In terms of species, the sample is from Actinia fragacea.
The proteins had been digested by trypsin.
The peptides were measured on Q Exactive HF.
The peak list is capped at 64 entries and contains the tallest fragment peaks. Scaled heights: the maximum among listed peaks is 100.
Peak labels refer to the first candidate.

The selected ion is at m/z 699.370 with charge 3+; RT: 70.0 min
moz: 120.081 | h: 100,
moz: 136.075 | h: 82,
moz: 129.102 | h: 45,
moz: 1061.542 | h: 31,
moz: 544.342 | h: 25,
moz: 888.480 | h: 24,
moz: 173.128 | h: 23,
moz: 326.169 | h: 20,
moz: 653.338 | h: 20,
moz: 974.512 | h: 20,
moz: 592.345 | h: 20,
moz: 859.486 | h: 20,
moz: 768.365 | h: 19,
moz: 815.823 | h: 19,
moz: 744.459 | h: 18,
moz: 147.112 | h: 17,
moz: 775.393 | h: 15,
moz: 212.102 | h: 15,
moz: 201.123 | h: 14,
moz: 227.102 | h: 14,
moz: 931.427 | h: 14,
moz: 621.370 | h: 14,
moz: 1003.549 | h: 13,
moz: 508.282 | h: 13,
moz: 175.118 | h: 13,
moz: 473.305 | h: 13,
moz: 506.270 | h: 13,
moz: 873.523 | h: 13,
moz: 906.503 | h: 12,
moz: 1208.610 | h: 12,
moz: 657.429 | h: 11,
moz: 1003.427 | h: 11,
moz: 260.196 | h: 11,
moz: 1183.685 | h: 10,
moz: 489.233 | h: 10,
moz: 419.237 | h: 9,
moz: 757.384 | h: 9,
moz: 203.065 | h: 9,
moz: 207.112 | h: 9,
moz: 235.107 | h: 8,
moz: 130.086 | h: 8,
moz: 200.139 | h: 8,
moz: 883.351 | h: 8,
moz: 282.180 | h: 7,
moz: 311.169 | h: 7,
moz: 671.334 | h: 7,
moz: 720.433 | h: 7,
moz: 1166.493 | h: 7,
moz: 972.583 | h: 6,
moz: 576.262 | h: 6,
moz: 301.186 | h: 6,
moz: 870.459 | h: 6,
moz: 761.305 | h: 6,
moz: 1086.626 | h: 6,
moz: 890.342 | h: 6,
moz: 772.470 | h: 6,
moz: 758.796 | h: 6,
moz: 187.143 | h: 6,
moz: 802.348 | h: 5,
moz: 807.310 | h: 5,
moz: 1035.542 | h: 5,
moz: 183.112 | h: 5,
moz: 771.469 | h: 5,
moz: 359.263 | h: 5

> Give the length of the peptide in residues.
19 residues long.

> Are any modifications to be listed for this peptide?
No modification to report.

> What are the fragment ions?
147.11	y1
260.20	y2
359.26	y3
473.31	y4
544.34	y5
657.43	y6
744.46	y7
859.49	y8
974.51	y9
1061.54	y10
1208.61	y11
200.14	b2
775.39	b7
888.48	b8
1035.54	b9
129.10	y1-18
130.09	y1-17
183.11	b2-17
671.33	b6-17
757.38	b7-18
870.46	b8-18
768.37	b14-17^2+
173.13	int(SI-28)
201.12	int(SI)
203.07	int(SD)
207.11	int(FS-28)
227.10	int(PE)
235.11	int(FS)
326.17	int(PEV)
489.23	int(PEVY)
576.26	int(PEVYS)
120.08	immonium F
136.08	immonium Y

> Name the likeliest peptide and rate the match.
AKPEVYSIFSDDSLANVIK (99%)

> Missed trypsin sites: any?
No missed cleavages.